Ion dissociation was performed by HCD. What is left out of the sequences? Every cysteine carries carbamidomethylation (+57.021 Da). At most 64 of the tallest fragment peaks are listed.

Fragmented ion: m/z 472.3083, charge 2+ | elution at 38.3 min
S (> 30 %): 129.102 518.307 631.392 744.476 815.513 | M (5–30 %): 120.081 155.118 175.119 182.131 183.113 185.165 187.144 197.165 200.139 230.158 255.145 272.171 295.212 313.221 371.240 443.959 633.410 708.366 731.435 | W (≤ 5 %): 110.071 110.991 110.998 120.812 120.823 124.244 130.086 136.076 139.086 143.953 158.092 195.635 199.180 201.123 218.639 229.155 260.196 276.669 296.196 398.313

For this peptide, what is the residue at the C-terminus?
Arginine, written R.

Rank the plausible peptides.
KAILFVPR (near certain)

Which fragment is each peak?
120.081 -> immonium F | 158.092 -> y(1)-NH3 | 175.119 -> y(1) | 182.131 -> b(2)-H2O | 183.113 -> b(2)-NH3 | 200.139 -> b(2) | 255.145 -> y(2)-NH3 | 272.171 -> y(2) | 295.212 -> b(3)-H2O | 296.196 -> b(3)-NH3 | 313.221 -> b(3) | 371.240 -> y(3) | 518.307 -> y(4) | 631.392 -> y(5) | 744.476 -> y(6) | 815.513 -> y(7)

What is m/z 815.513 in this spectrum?
The signal at m/z 815.513 corresponds to y(7), namely the last 7 residues (AILFVPR), charge 1+.

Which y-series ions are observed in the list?
y1, y2, y3, y4, y5, y6 and y7.

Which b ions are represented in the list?
b2 and b3.